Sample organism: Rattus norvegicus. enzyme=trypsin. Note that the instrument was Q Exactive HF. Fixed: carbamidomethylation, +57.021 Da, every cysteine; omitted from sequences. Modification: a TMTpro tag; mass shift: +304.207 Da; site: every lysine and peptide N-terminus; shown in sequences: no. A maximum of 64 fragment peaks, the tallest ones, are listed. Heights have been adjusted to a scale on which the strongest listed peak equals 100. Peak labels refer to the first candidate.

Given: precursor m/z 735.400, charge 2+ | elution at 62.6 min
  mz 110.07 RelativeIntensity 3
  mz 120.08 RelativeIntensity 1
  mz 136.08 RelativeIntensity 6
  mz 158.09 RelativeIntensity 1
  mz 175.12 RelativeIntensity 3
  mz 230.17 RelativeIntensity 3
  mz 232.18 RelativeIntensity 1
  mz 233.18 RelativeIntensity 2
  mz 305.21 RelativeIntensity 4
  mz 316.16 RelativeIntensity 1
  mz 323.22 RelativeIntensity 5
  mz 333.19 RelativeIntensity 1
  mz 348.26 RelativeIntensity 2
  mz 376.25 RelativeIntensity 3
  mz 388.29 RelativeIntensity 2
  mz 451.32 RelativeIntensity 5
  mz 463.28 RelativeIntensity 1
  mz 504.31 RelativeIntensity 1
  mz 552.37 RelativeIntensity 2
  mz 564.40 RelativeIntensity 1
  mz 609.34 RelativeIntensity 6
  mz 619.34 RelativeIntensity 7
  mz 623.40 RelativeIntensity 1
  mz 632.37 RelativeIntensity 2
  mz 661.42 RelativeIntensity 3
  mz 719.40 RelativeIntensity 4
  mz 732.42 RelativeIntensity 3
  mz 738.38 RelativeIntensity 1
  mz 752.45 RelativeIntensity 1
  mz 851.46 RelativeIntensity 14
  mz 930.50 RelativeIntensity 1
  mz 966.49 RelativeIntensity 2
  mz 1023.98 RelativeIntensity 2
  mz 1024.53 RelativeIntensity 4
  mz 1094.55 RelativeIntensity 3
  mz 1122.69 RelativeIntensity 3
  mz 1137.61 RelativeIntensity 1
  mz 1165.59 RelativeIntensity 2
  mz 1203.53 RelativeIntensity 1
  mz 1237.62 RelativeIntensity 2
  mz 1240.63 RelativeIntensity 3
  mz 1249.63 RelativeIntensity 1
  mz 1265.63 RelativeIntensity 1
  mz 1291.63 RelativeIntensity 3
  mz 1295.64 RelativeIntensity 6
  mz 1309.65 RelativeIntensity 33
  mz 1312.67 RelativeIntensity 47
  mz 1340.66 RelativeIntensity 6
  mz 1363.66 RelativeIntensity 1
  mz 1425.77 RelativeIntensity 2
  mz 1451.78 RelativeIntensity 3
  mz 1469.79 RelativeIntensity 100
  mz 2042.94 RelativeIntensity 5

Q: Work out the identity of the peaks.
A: 175.12 is y1 +R, 333.19 is y3 +TG, 609.34 is y5 +YL, 738.38 is y6 +E, 851.46 is y7 +L, 966.49 is y8 +D, 1094.55 is y9 +Q, 376.25 is b1 +A, 504.31 is b2 +Q, 619.34 is b3 +D, 732.42 is b4 +L, 1024.53 is b6 +EY, 1137.61 is b7 +L, 158.09 is y1-NH3, 316.16 is y3-NH3, 348.26 is a1, 1469.79 is p, 136.08 is imm Y, 305.21 is whole tag

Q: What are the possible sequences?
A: AQDLEYLTGR [very strong]

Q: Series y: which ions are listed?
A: y1, y3, y5, y6, y7, y8 and y9.

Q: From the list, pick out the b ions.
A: b1, b2, b3, b4, b6 and b7.

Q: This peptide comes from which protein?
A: Anion exchange protein 3 (Slc4a3, P23348), residues 783 to 792.

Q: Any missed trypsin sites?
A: No.